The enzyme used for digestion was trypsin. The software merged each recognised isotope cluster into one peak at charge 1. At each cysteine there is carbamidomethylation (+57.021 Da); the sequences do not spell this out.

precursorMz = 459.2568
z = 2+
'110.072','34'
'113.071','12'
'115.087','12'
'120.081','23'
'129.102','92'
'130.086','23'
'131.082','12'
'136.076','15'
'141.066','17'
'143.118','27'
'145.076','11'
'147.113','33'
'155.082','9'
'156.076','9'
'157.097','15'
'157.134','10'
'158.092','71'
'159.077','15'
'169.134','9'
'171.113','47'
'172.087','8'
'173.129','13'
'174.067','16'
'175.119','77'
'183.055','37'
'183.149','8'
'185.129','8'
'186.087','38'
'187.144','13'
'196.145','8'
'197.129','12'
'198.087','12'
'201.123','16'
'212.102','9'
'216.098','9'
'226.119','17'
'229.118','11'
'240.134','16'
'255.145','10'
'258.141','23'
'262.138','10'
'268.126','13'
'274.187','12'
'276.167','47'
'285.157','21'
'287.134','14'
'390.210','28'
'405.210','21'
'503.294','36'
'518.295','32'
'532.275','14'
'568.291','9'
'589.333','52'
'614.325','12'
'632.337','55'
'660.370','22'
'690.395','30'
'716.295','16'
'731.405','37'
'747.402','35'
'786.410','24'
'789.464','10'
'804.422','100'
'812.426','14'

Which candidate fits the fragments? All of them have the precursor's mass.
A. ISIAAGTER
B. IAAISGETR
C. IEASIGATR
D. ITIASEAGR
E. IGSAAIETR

Choice E (IGSAAIETR). b and y ions matched: 4 for A, 5 for B, 3 for C, 2 for D and 9 for E.

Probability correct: 99%
Ions assigned:
- y8, 804.422
- y1, 175.119
- y1-NH3, 158.092
- y5, 589.333
- y2, 276.167
- b2, 171.113
- y7, 747.402
- y4, 518.295
- a2, 143.118
- y8-H2O, 786.410
- y6, 660.370
- y3, 405.210
- b3-H2O, 240.134
- internal GSAA, 287.134
- internal GSA-H2O, 198.087
- internal GSA, 216.098